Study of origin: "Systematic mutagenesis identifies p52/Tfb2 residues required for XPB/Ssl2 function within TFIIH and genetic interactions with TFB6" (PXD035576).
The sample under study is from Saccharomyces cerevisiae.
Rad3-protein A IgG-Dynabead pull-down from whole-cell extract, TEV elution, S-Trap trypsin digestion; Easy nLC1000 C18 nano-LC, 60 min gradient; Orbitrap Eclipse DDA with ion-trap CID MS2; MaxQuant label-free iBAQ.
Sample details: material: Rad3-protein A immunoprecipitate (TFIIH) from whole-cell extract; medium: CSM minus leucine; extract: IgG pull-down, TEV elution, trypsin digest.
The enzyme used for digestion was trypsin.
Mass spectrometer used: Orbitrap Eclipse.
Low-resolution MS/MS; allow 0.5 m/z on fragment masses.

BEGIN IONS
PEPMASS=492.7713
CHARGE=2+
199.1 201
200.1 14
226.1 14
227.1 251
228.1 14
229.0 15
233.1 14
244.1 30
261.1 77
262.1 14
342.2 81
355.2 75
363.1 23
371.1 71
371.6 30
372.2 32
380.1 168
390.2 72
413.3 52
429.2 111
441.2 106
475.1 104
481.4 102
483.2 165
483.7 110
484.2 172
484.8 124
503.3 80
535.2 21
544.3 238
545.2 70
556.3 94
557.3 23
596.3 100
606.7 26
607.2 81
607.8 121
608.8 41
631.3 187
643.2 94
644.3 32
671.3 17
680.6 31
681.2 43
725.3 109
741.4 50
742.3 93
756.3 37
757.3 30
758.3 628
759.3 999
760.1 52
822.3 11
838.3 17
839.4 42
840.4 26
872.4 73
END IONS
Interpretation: LIDVDGKPQ (confident, 99%)
Elemental formula: C43H73N11O15; Mass error: -0.7 ppm; Bond coverage: 6 of 8; Specificity: one end was not made by the enzyme
Peak labels: a2 at 199.1, y2-H2O at 226.1, b2 at 227.1, y2 at 244.1, b3 at 342.2, y3-NH3 at 355.2, y3 at 372.2, y7(2+) at 380.1, a4 at 413.3, y4 at 429.2, b4 at 441.2, precursor-H2O(2+) at 483.7, y5 at 544.3, y5+i at 545.2, b5 at 556.3, b5+i at 557.3, y6 at 643.2, y6+i at 644.3, y7 at 758.3